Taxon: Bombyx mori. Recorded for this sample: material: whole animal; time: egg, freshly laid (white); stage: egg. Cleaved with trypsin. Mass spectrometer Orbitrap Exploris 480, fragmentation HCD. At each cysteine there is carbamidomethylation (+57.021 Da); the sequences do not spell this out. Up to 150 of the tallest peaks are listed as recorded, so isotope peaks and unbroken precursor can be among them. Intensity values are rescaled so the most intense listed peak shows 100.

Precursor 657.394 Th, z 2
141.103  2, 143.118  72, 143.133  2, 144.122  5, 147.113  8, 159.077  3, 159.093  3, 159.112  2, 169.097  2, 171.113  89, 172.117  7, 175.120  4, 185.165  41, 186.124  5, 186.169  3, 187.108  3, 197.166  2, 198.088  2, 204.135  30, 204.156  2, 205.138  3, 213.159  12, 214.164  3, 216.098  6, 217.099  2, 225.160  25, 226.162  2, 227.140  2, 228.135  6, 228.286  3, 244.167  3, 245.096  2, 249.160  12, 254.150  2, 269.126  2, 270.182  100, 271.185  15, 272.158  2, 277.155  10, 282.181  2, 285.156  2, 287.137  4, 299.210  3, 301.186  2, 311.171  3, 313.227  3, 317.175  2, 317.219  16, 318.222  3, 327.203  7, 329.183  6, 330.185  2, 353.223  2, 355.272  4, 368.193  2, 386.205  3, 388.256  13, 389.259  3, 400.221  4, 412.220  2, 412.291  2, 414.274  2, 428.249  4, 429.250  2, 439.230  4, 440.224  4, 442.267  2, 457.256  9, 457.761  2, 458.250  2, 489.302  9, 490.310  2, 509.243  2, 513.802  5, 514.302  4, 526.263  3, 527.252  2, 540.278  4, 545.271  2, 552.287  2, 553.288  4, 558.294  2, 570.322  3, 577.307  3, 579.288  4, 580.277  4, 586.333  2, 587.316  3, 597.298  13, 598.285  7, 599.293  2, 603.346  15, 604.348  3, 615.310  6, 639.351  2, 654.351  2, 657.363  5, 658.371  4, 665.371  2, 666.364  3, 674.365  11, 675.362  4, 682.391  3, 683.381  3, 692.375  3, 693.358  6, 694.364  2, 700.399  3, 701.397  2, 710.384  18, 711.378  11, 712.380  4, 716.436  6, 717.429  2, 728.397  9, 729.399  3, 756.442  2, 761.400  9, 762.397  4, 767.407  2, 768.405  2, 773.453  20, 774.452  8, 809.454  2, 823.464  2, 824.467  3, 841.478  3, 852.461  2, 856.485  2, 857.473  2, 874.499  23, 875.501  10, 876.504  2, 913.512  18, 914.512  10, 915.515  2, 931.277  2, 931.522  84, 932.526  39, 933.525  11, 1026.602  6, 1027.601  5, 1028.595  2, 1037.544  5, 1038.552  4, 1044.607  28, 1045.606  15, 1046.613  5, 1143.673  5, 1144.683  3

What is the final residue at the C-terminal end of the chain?
Lysine, i.e. K.

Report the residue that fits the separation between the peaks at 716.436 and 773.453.
The two peaks differ by 57.017; this matches glycine (G), residue mass 57.021.

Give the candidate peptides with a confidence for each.
GIVIGTGLNTAIGK
Confidence: very high

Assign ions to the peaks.
  143.118 a(2)
  144.122 a(2) 13C
  147.113 y(1)
  159.077 int GT
  171.113 b(2)
  172.117 b(2) 13C
  185.165 int IV-CO
  186.124 y(2)-H2O
  186.169 int IV-CO 13C
  187.108 y(2)-NH3
  198.088 int NT-H2O
  204.135 y(2)
  205.138 y(2) 13C
  213.159 int IV
  214.164 int IV 13C
  216.098 int NT
  217.099 int NT 13C
  228.135 int LN
  254.150 int IGT-H2O
  269.126 int NTA-H2O
  270.182 b(3)
  271.185 b(3) 13C
  272.158 int IGT
  285.156 int GLN
  287.137 int NTA
  299.210 y(3)-H2O
  311.171 int LNT-H2O
  317.219 y(3)
  318.222 y(3) 13C
  329.183 int LNT
  330.185 int LNT 13C
  386.205 int TGLN
  388.256 y(4)
  389.259 y(4) 13C
  400.221 int LNTA
  457.256 y(10)-H2O^2+
  457.761 y(10)-H2O^2+ 13C
  489.302 y(5)
  490.310 y(5) 13C
  513.802 y(11)-H2O^2+
  514.302 y(11)-H2O^2+ 13C
  603.346 y(6)
  604.348 y(6) 13C
  716.436 y(7)
  773.453 y(8)
  774.452 y(8) 13C
  856.485 y(9)-H2O
  857.473 y(9)-NH3
  874.499 y(9)
  875.501 y(9) 13C
  876.504 y(9) 13C2
  913.512 y(10)-H2O
  914.512 y(10)-H2O 13C
  915.515 y(10)-H2O 13C2
  931.522 y(10)
  932.526 y(10) 13C
  933.525 y(10) 13C2
  1026.602 y(11)-H2O
  1027.601 y(11)-H2O 13C
  1028.595 y(11)-H2O 13C2
  1044.607 y(11)
  1045.606 y(11) 13C
  1046.613 y(11) 13C2
  1143.673 y(12)
  1144.683 y(12) 13C
Likely interfering peptide: YLYLSPPAYAR, 2+, precursor 657.35. Ions: y(1) 175.120, b(2) 277.155, y(5) 577.307, y(6) 674.365, y(7) 761.400, y(9) 1037.544